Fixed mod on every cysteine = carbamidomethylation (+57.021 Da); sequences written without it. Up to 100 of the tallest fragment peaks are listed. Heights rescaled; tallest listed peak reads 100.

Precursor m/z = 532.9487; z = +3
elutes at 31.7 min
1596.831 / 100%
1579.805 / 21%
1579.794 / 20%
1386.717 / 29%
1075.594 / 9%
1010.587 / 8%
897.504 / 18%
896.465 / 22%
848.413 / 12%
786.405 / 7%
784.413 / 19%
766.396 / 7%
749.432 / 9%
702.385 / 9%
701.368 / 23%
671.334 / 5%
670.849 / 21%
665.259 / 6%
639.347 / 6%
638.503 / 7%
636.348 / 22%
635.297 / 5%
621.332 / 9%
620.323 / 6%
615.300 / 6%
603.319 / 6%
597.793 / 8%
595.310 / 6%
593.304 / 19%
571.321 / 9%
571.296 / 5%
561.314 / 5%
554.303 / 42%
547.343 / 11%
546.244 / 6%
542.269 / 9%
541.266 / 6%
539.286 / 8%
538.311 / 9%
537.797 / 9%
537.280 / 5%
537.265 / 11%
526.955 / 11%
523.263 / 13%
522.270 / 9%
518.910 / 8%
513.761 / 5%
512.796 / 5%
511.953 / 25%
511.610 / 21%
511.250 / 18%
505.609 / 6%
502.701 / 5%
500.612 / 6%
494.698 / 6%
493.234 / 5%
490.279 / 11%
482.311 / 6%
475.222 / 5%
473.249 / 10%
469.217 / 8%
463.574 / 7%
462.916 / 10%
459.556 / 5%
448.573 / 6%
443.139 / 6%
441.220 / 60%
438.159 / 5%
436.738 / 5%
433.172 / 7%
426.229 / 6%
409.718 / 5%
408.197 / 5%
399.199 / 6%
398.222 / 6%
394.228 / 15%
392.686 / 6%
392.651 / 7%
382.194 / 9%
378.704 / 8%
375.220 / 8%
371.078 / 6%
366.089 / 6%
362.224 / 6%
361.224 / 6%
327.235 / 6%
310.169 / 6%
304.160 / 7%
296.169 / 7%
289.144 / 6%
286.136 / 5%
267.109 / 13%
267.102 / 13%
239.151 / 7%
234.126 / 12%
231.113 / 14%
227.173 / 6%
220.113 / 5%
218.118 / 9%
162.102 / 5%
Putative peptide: KQHELLM(ox)FIHER, probability 99%
PTMs: oxidation on M7
Theoretical neutral mass: 1595.8242 Da
Precursor error: +0.0 ppm
Share of listed intensity explained: 40%
Bond coverage: 8 of 11
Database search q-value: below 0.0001
Taxon: Caulobacter vibrioides
Fragment matches: b2-H2O (239.151), y2 (304.160), b5-NH3 2+ (310.169), b6 2+ (375.220), internal FIH (398.222), internal LM(ox)F (408.197), y3 (441.220), b8-NH3 2+ (513.761), b8 2+ (522.270), b4 (523.263), p-H2O 3+ (526.955), y4-NH3 (537.280), y8 2+ (537.797), y4 (554.303), y9-H2O 2+ (593.304), b5 (636.348), y10 2+ (670.849), y5 (701.368), b6 (749.432), y6-CH4SO (784.413), y6 (848.413), b7 (896.465), p (1596.831)

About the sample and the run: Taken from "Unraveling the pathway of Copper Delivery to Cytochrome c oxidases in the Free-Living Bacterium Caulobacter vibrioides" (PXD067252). Organism: Caulobacter vibrioides NA1000. Conditions of this sample: strain: NA1000; material: whole cells. Cleaved with trypsin. The experiment used timsTOF Pro as its mass spectrometer.